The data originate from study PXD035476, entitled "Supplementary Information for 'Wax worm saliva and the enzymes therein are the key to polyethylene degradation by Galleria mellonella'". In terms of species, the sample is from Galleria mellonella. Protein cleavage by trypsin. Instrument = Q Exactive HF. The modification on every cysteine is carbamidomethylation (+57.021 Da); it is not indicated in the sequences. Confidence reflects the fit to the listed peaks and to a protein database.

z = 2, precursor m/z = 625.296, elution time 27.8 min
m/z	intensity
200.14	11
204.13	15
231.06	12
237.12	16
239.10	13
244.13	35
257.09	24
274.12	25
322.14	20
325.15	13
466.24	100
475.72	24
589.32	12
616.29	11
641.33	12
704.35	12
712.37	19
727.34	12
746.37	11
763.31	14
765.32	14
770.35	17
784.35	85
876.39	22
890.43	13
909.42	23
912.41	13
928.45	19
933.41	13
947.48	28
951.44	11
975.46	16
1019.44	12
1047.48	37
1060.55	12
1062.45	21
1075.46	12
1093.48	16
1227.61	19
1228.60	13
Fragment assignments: none
Possible sequences: not identified
Precursor neutral mass: 1248.577 Da